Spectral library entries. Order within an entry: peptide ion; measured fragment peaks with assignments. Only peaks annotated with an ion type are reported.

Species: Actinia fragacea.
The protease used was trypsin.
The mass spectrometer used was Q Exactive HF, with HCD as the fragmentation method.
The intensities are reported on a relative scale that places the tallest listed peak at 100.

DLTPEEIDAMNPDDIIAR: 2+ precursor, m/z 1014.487
102.056 9 Imm-E
175.120 19 y1
199.108 16 int. TP
201.124 34 a2
215.140 9 int. LT
227.103 44 int. PE
229.119 33 b2
246.157 11 y2
330.166 17 b3
356.146 75 int. PEE
359.240 13 y3
441.234 11 int. LTPE
469.230 20 int. PEEI
472.324 14 y4
584.254 38 int. PEEID
587.352 17 y5
655.294 9 int. PEEIDA
799.431 87 y7
841.396 13 y15-NH3^2
849.901 38 y15^2
913.474 77 y8
1044.513 37 y9
1115.544 49 y10
1230.580 100 y11
1343.666 46 y12
1472.705 19 y13
1698.791 25 y15
1699.797 30 y15 M+1
Probability correct: 0.99

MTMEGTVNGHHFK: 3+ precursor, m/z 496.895
102.055 10 Imm-E
104.053 100 Imm-M
110.071 18 Imm-H
120.081 22 Imm-F
129.102 45 y1-H2O
130.086 13 y1-NH3
147.112 23 y1
159.076 5 int. GT
173.128 8 int. TV-CO
183.113 8 int. TV-H2O
201.123 10 int. TV
205.100 60 a2
215.084 16 b2-H2O
233.095 46 b2
261.090 17 int. ME
285.134 7 int. HF
294.180 15 y2
318.111 6 int. MEG
431.239 18 y3
446.189 5 int. NGHH
489.747 6 y9-H2O^2
498.751 13 y9^2
554.268 14 y10-H2O^2
563.273 9 y10^2
625.318 12 y5
628.793 8 y11^2
722.335 5 y6-NH3
739.360 26 y6
838.430 12 y7
996.494 21 y9
1107.530 9 y10-H2O
1125.543 14 y10
Probability correct: 0.99